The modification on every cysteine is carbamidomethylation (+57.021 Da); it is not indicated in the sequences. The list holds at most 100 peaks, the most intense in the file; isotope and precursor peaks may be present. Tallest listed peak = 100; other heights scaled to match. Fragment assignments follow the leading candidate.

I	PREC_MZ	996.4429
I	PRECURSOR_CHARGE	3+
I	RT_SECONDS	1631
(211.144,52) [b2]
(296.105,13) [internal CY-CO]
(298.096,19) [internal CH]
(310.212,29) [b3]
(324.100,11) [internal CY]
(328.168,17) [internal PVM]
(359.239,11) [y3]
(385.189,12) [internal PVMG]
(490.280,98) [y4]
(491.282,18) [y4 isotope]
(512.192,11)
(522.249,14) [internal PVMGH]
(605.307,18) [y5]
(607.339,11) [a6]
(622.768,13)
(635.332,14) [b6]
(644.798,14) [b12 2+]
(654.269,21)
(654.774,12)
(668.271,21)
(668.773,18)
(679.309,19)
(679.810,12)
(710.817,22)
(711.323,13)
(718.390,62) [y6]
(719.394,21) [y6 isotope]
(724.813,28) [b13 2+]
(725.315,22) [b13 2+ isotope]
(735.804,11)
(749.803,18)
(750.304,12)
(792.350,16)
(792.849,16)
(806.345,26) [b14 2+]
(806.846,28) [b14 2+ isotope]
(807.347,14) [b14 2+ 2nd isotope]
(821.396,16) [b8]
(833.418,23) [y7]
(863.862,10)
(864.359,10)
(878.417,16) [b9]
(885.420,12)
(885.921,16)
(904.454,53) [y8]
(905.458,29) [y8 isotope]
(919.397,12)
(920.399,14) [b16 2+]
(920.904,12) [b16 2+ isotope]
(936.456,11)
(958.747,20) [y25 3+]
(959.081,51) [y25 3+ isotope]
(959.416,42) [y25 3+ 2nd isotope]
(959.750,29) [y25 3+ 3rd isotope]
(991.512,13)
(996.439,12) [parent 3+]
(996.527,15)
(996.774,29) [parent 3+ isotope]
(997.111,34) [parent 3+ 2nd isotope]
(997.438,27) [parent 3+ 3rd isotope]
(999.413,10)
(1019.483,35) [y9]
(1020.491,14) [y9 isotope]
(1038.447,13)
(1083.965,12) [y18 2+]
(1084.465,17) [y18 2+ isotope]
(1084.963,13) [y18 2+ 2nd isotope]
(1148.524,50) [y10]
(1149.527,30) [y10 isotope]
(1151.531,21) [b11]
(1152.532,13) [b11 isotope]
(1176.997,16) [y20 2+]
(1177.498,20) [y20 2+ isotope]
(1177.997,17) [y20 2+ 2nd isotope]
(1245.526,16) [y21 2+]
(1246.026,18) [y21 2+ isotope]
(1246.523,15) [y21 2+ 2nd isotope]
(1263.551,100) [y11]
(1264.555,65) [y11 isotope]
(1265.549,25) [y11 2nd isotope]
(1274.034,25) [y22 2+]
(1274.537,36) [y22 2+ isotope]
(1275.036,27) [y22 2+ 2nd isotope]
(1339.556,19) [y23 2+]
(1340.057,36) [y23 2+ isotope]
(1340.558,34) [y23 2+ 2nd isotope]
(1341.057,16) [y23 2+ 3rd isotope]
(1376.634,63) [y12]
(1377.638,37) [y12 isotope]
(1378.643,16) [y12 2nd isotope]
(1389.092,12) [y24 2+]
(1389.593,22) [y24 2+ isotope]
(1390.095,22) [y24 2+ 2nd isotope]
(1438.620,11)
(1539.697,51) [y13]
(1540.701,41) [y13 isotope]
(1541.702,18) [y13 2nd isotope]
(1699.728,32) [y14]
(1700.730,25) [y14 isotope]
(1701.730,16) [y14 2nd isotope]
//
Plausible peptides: {"IPVMGHADGICHCYIDEDADIDMAIR": 0.99}
Calculated monoisotopic mass: 2986.3082 Da | Error: -0.4 ppm | Intensity explained: 84% | Protein: Gamma-glutamyl phosphate reductase (proA, A3DC22) | Location: 214-239 | Protein's organism: Acetivibrio thermocellus | Order not shown by the fragments: A7-D8, I10-C11, A24-R26

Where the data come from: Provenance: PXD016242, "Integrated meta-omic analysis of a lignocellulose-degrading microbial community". Sample conditions: organism: SEM1b microbial consortium (Ruminiclostridium thermocellum, Coprothermobacter proteolyticus, Methanothermobacter thermautotrophicus and others); material: cells from culture; medium: spruce cellulose medium; time: 18 h. Proteins were subjected to digestion with trypsin. Setup: Q Exactive, HCD.